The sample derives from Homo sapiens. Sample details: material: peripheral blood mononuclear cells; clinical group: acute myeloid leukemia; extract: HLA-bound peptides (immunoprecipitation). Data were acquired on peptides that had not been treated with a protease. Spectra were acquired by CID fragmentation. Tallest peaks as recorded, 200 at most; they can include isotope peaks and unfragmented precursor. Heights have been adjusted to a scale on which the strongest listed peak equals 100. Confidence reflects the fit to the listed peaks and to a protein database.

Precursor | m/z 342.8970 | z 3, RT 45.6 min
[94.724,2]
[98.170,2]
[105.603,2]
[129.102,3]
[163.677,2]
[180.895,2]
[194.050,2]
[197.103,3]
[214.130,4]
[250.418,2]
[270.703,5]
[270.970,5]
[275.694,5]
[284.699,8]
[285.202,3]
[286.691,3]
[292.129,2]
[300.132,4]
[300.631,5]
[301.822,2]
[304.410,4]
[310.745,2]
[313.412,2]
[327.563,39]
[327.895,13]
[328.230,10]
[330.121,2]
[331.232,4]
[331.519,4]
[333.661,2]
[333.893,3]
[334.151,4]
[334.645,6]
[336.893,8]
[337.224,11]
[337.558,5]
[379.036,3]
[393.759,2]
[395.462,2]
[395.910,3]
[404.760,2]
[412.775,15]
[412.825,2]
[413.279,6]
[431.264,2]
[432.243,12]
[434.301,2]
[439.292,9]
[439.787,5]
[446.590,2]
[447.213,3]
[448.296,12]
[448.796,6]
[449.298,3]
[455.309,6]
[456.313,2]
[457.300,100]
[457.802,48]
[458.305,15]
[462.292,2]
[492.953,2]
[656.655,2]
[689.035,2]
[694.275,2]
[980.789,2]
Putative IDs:
* GRIKLQKAL | 99%
Molecular formula: C46H87N15O11; Theoretical neutral mass: 1025.6709 Da; Precursor mass error: -1.7 ppm; Cleavages seen: 6 of 8; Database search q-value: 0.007; Source protein: Protein AATF (AATF, Q9NY61); Protein positions: 240-248; Protein's organism: Homo sapiens; Observed mass: 1025.669 Da; Order not shown by the fragments: G1-R2, I3-K4
Peak assignments: 412.775: b7++, 448.296: b8++, 337.224: p-NH3+++, 439.292: b8-H2O++, 284.699: b5++, 336.893: p-H2O+++, 448.796: b8++ isotope, 413.279: b7++ isotope, 455.309: b4, 337.558: p-NH3+++ isotope, 275.694: b5-H2O++, 331.232: y3, 214.130: b2, 449.298: b8++ 2nd isotope, 285.202: b5++ isotope, 286.691: y5++, 197.103: b2-NH3, 456.313: b4 isotope